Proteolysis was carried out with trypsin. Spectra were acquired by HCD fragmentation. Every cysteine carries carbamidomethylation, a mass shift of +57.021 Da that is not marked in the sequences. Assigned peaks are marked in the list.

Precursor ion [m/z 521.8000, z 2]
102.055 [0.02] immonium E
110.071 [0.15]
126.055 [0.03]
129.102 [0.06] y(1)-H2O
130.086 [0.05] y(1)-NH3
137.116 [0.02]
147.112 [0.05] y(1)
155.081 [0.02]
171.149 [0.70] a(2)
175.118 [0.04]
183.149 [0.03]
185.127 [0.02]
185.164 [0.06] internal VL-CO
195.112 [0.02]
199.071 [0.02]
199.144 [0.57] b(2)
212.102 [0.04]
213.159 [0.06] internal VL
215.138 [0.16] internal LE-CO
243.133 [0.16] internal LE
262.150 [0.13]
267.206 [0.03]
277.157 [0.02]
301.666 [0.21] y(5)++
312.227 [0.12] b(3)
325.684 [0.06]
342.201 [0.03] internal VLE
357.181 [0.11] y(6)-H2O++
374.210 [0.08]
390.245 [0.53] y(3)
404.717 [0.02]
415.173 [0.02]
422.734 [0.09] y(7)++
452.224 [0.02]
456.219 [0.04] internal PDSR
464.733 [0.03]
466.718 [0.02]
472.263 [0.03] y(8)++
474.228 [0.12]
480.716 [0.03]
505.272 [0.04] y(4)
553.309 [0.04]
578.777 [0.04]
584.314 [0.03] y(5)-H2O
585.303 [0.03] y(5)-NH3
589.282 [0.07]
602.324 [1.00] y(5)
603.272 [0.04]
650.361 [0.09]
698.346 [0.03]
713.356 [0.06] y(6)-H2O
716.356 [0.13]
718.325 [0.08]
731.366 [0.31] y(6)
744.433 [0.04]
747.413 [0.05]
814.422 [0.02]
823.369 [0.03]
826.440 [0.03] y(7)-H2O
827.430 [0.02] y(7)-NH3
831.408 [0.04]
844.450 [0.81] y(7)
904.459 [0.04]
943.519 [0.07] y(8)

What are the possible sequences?
VVLEPDSRK
How sure: 90%

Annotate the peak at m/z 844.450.
You are looking at y(7) at m/z 844.450, which corresponds to the last 7 residues (LEPDSRK), charge 1+.

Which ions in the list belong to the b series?
b2 and b3.

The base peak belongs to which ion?
m/z 602.324, ion y(5), the last 5 residues (PDSRK), charge 1+.